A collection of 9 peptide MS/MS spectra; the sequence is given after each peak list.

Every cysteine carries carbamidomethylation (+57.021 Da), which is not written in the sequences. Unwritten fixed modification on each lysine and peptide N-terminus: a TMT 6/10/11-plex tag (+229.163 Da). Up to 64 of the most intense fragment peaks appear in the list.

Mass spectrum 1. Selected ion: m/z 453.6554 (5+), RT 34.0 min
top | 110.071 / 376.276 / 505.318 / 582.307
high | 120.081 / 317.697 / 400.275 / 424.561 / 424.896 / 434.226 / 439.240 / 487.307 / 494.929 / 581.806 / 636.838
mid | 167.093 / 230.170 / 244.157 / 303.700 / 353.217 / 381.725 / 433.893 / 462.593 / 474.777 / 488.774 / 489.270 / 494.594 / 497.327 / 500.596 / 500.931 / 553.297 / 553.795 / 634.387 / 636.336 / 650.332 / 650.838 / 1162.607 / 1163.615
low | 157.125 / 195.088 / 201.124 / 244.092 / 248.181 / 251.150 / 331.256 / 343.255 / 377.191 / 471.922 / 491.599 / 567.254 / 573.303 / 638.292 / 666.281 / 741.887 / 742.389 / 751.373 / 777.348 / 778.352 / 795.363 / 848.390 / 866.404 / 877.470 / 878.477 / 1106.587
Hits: {"LGPHAGDVEGHLSFLEK": "confident, 99%"}
PTMs: only the fixed ones
Backbone bonds with an ion: 14 of 16
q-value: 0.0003
Protein's organism: Homo sapiens
Peak annotations:
  376.276 y1
  505.318 y2
  343.255 b1
  400.275 b2
  497.327 b3
  634.387 b4
  317.697 b4++
  353.217 b5++
  381.725 b6++
  877.470 b7
  439.240 b7++
  488.774 b8++
  553.297 b9++
  1162.607 b10
  581.806 b10++
  650.332 b11++
  433.893 b11+++
  500.596 b13+++
  487.307 y2-H2O
  244.157 y2-H2O++
  167.093 int GH-CO
  195.088 int GH
  201.124 int LS
  244.092 int AGD
  251.150 int HL
  110.071 immonium H
  120.081 immonium F
  230.170 tag ion
  434.226 b11+++ isotope
  582.307 b10++ isotope
  878.477 b7 isotope
  1163.615 b10 isotope

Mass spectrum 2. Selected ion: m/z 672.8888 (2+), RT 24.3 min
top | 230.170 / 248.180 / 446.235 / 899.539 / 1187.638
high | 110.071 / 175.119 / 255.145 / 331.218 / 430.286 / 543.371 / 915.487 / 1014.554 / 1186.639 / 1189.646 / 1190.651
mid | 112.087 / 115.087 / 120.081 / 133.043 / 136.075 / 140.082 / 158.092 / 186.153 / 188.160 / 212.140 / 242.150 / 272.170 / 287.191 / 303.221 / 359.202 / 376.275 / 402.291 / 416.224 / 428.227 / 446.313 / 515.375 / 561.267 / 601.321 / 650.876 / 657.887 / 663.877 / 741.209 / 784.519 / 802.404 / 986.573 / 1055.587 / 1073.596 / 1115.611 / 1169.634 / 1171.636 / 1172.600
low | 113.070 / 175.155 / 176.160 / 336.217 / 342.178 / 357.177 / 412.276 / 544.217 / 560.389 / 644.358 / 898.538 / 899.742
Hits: {"TVIQLDSSPR": "confident, 99%"}
PTMs: only the fixed ones
Backbone bonds with an ion: 8 of 9
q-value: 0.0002
Protein's organism: Homo sapiens
Peak annotations:
  175.119 y1
  272.170 y2
  359.202 y3
  446.235 y4
  561.267 y5
  802.404 y7
  915.487 y8
  1014.554 y9
  331.218 b1
  430.286 b2
  543.371 b3
  784.519 b5
  899.539 b6
  986.573 b7
  1073.596 b8
  158.092 y1-NH3
  255.145 y2-NH3
  342.178 y3-NH3
  428.227 y4-H2O
  412.276 b2-H2O
  1055.587 b8-H2O
  303.221 a1
  402.291 a2
  515.375 a3
  663.877 precursor-H2O++
  242.150 int IQ
  357.177 int QLD
  112.087 immonium R-NH3
  230.170 tag ion

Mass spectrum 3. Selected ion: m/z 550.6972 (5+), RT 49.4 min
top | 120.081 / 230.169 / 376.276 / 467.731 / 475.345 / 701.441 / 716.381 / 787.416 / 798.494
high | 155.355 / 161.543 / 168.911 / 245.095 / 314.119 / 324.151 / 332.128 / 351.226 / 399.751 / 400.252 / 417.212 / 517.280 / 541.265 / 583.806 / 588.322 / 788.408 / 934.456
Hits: {"GTEAAGAM(ox)FLEAIPM(ox)SIPPEVK": "probable, 90%"}
PTMs: oxidation on M8 and oxidation on M15
Backbone bonds with an ion: 9 of 21
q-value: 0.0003
Protein's organism: Homo sapiens
Peak annotations:
  376.276 y1
  475.345 y2
  701.441 y4
  351.226 y4++
  798.494 y5
  399.751 y5++
  517.280 b3
  588.322 b4
  716.381 b6
  787.416 b7
  934.456 b8
  245.095 int PM(ox)
  314.119 int PM(ox)S-H2O
  332.128 int PM(ox)S
  120.081 immonium F
  230.169 tag ion

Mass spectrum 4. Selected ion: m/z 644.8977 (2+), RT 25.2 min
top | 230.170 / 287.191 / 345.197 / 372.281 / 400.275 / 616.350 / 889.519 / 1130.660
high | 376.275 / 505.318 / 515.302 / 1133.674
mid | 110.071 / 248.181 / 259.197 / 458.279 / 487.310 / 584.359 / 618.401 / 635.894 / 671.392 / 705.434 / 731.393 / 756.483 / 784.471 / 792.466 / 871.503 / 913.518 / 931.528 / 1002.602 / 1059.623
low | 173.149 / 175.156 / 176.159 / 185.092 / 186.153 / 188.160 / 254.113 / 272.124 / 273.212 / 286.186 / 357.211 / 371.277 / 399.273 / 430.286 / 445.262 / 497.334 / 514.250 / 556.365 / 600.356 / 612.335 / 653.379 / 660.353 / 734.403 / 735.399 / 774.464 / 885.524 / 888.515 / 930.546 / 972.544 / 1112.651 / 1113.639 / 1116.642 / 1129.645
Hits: {"GLPSSIEK": "confident, 99%"}
PTMs: only the fixed ones
Backbone bonds with an ion: 7 of 7
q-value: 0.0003
Protein's organism: Homo sapiens
Peak annotations:
  376.275 y1
  505.318 y2
  618.401 y3
  705.434 y4
  792.466 y5
  889.519 y6
  445.262 y6++
  1002.602 y7
  287.191 b1
  400.275 b2
  584.359 b4
  671.392 b5
  784.471 b6
  913.518 b7
  487.310 y2-H2O
  871.503 y6-H2O
  653.379 b5-H2O
  259.197 a1
  372.281 a2
  556.365 a4
  756.483 a6
  885.524 a7
  635.894 precursor-H2O++
  185.092 int PS
  254.113 int PSS-H2O
  272.124 int PSS
  514.250 int PSSIE
  230.170 tag ion

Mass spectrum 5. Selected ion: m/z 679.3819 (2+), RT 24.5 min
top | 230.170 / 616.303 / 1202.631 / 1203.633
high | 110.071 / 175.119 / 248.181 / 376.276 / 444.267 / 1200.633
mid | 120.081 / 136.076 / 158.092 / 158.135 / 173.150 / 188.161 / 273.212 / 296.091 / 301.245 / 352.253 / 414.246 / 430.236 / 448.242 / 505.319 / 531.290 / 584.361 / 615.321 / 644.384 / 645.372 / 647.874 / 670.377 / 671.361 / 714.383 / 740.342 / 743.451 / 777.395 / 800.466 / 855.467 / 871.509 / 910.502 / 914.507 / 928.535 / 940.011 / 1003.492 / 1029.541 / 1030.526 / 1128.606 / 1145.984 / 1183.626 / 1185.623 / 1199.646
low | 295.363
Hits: {"VDSLVGAGPASR": "probable, 90%"}
PTMs: only the fixed ones
Backbone bonds with an ion: 9 of 11
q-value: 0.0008
Protein's organism: Homo sapiens
Peak annotations:
  175.119 y1
  430.236 y4
  615.321 y7
  714.383 y8
  414.246 y9++
  914.507 y10
  1029.541 y11
  444.267 b2
  531.290 b3
  644.384 b4
  743.451 b5
  800.466 b6
  871.509 b7
  928.535 b8
  158.092 y1-NH3
  910.502 b8-H2O
  301.245 a1
  670.377 precursor-H2O++
  230.170 tag ion

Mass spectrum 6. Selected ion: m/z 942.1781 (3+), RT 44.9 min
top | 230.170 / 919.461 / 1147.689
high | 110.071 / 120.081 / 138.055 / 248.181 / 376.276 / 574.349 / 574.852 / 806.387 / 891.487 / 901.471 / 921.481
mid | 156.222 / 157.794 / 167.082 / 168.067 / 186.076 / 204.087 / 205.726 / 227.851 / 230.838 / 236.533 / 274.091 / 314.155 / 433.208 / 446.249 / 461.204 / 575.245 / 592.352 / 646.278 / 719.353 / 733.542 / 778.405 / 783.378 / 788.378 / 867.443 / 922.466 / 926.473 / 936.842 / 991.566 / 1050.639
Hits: {"TDCLSLPSFENAIPMGEKK": "probable, 90%"}
PTMs: only the fixed ones
Backbone bonds with an ion: 8 of 18
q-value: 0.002
Protein's organism: Homo sapiens
Peak annotations:
  376.276 y1
  733.542 y2
  1050.639 y5
  1147.689 y6
  574.349 y6++
  446.249 b2
  719.353 b4
  806.387 b5
  919.461 b6
  788.378 b5-H2O
  901.471 b6-H2O
  461.204 int PSFE
  575.245 int PSFEN
  646.278 int PSFENA
  120.081 immonium F
  230.170 tag ion
  574.852 y6++ isotope

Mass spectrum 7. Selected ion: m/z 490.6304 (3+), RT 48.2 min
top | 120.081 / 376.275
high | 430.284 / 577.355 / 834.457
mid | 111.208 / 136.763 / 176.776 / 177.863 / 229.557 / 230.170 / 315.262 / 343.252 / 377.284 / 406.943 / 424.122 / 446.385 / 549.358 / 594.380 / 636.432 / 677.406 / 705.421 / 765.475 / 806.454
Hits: {"LSFQEFLK": "confident, 99%"}
PTMs: only the fixed ones
Backbone bonds with an ion: 6 of 7
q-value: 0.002
Protein's organism: Homo sapiens
Peak annotations:
  376.275 y1
  636.432 y3
  765.475 y4
  343.252 b1
  430.284 b2
  577.355 b3
  705.421 b4
  834.457 b5
  315.262 a1
  549.358 a3
  120.081 immonium F
  230.170 tag ion

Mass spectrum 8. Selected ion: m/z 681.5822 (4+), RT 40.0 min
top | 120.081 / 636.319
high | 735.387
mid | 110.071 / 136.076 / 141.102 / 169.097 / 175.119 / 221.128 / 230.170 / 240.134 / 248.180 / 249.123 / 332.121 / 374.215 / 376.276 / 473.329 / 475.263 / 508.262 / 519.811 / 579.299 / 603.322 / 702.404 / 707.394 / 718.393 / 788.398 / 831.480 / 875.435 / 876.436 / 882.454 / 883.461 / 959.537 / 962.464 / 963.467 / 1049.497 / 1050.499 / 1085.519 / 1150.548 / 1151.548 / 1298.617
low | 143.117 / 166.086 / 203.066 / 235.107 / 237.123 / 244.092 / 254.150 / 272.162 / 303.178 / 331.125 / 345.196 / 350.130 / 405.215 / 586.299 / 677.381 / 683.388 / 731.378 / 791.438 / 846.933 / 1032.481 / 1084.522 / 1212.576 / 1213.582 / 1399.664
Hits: {"DYAGVFSDAGLTFTSSSGQQTAQR": "confident, 99%"}
PTMs: only the fixed ones
Backbone bonds with an ion: 19 of 23
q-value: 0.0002
Protein's organism: Homo sapiens
Peak annotations:
  175.119 y1
  303.178 y2
  374.215 y3
  475.263 y4
  603.322 y5
  731.378 y6
  788.398 y7
  875.435 y8
  962.464 y9
  1049.497 y10
  1150.548 y11
  345.196 b1
  508.262 b2
  579.299 b3
  636.319 b4
  735.387 b5
  882.454 b6
  1084.522 b8
  1212.576 b10
  586.299 y5-NH3
  1032.481 y10-NH3
  707.394 a5
  203.066 int SD
  221.128 int TF-CO
  235.107 int YA
  244.092 int DAG
  249.123 int TF
  254.150 int GLT-H2O
  272.162 int GLT
  331.125 int SDAG
  120.081 immonium F
  136.076 immonium Y
  230.170 tag ion
  876.436 y8 isotope
  883.461 b6 isotope
  963.467 y9 isotope
  1050.499 y10 isotope

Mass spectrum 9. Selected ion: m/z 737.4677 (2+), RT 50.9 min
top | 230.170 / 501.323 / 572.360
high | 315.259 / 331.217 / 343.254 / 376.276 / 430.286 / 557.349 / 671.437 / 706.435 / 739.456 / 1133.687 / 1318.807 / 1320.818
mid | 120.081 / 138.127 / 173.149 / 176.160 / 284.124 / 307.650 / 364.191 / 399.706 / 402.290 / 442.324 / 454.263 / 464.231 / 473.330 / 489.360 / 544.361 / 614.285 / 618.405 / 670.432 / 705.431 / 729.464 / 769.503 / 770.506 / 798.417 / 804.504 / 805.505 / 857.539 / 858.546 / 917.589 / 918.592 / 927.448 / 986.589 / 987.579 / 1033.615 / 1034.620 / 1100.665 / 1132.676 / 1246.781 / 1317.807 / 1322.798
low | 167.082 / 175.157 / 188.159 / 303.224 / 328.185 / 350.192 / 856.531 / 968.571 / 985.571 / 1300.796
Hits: {"IVDLVSELK": "confident, 99%"}
PTMs: only the fixed ones
Backbone bonds with an ion: 8 of 8
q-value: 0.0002
Protein's organism: Homo sapiens
Peak annotations:
  376.276 y1
  489.360 y2
  618.405 y3
  705.431 y4
  804.504 y5
  917.589 y6
  343.254 b1
  442.324 b2
  557.349 b3
  670.432 b4
  769.503 b5
  856.531 b6
  985.571 b7
  315.259 a1
  328.185 int VDL
  230.170 tag ion

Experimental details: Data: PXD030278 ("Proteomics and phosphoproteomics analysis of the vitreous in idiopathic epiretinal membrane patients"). Sample from Homo sapiens. Vitreous lysed with protease and phosphatase inhibitors, acetone-precipitated, trypsin-digested, TMT-labelled, high-pH RP fractionated into 9 fractions, IMAC phosphopeptide enrichment; nanoLC-MS/MS on Orbitrap Exploris 480 with FAIMS, DDA HCD. Conditions of this sample: material: vitreous humor. Proteins were cut into peptides with trypsin. The peptide ions were fragmented by HCD; the mass spectrometer was Orbitrap Exploris 480.